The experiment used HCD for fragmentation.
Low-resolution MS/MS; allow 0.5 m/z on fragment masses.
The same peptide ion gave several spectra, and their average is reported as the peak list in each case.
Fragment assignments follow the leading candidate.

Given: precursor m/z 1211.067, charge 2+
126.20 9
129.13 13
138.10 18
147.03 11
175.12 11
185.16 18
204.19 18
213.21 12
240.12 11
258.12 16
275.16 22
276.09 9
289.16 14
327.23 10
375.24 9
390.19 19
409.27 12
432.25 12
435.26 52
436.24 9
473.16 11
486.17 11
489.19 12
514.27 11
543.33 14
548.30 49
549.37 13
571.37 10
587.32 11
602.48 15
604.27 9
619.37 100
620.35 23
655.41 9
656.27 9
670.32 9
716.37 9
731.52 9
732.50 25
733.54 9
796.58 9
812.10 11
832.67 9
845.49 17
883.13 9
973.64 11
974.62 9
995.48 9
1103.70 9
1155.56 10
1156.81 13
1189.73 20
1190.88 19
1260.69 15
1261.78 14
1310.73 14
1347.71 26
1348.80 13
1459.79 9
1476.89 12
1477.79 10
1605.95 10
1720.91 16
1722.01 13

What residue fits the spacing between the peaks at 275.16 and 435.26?
Gap: 160.10 | Match: cysteine (C) with carbamidomethylation | Residue mass: 160.03

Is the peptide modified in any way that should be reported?
Yes, list carbamidomethylation on C4 and carbamidomethylation on C19.

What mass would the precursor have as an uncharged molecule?
Subtract 1.00728 from the m/z and multiply the result by 2: 2420.119 Da.

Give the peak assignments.
619.37 = y5 | 435.26 = y3 | 548.30 = y4 | 1347.71 = y12 | 732.50 = y6 | 620.35 = y5 iso1 | 275.16 = y2 | 1189.73 = y10 | 1190.88 = y10 iso1 | 185.16 = a2 | 845.49 = y7 | 258.12 = y2-NH3 | 1720.91 = y15 | 1260.69 = y11 | 1261.78 = y11 iso1 | 549.37 = y4 iso1 | 1722.01 = y15 iso1 | 1348.80 = y12 iso1 | 129.13 = y1-H2O | 1476.89 = y13 | 213.21 = b2 | 147.03 = y1 | 973.64 = y8 | 1477.79 = y13 iso1 | 327.23 = b3 | 1605.95 = y14 | 436.24 = y3 iso1 | 733.54 = y6 iso1 | 1459.79 = y13-NH3

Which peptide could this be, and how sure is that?
1. VLNC(cam)DVDEESASEQLIALC(cam)QK (confidence 99%)

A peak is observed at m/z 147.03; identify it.
For m/z 147.03, the assignment is y1: the last residue (K), charge 1+.

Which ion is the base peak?
m/z 619.37 is assigned as y5, that is, the last 5 residues (ALCQK), charge 1+.